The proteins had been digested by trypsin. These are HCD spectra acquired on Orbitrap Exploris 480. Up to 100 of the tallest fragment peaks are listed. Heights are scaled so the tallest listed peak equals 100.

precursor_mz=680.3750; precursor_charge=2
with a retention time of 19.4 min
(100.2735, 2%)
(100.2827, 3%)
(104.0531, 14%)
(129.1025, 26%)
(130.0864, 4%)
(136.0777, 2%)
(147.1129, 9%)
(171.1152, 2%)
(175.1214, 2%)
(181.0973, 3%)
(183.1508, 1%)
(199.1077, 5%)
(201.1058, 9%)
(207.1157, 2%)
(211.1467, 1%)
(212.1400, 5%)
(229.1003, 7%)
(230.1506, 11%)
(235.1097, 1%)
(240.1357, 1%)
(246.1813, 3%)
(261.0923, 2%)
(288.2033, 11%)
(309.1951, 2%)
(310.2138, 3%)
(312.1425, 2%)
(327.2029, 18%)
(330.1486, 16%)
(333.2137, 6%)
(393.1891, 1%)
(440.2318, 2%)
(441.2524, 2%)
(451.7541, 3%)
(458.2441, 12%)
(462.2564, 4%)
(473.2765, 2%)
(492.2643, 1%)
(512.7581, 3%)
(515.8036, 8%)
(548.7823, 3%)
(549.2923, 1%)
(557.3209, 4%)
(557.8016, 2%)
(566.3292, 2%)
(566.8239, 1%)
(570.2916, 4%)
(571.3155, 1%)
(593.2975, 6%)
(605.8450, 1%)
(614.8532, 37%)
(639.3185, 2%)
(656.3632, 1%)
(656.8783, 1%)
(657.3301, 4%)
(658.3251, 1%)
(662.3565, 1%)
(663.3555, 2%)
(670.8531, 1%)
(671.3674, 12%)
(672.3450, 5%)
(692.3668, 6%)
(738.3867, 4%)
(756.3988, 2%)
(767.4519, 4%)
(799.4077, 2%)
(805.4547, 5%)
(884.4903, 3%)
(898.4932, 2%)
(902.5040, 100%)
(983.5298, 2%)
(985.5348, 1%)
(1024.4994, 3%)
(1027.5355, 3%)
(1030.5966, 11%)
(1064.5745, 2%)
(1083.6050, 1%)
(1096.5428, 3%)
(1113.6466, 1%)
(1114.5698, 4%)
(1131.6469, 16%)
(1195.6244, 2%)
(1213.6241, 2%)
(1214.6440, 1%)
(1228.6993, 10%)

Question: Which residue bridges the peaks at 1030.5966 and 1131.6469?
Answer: Difference 101.0503, in line with threonine (T) (residue mass 101.0477).

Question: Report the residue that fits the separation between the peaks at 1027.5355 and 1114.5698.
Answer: It works out to 87.0343, which fits serine (S) (residue mass 87.0320).

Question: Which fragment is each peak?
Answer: {"147.1129": "y1 +K", "246.1813": "y2 +V", "333.2137": "y3 +S", "462.2564": "y4 +E", "593.2975": "y5 +M", "692.3668": "y6 +V", "805.4547": "y7 +L", "902.5040": "y8 +P", "451.7541": "y8++", "1030.5966": "y9 +K", "515.8036": "y9++", "1131.6469": "y10 +T", "566.3292": "y10++", "1228.6993": "y11 +P", "614.8532": "y11++", "229.1003": "b2 +MP", "330.1486": "b3 +T", "458.2441": "b4 +K", "767.4519": "b7 +PLV", "898.4932": "b8 +M", "1027.5355": "b9 +E", "1114.5698": "b10 +S", "1213.6241": "b11 +V", "129.1025": "y1-H2O", "130.0864": "y1-NH3", "884.4903": "y8-H2O", "1113.6466": "y10-H2O", "557.3209": "y10-H2O++", "605.8450": "y11-H2O++", "312.1425": "b3-H2O", "440.2318": "b4-H2O", "548.7823": "b10-H2O++", "1195.6244": "b11-H2O", "201.1058": "a2", "671.3674": "precursor-H2O++", "181.0973": "PT-H2O internal", "183.1508": "PL-CO internal", "199.1077": "PT internal", "211.1467": "PL internal", "212.1400": "TK-H2O internal", "230.1506": "TK internal", "261.0923": "ME internal", "309.1951": "PTK-H2O internal", "310.2138": "PLV internal", "327.2029": "PTK internal", "441.2524": "PLVM internal", "657.3301": "PLVMES internal", "104.0531": "imm. M"}

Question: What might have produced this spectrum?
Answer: MPTKPLVMESVK (very strong, 99%)

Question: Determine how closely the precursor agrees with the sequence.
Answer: The calculated m/z equals 680.3724; accordingly, the error equals +3.9 ppm.

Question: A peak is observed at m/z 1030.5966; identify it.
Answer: Identity of m/z 1030.5966: y9 - the last 9 residues (KPLVMESVK), charge 1+.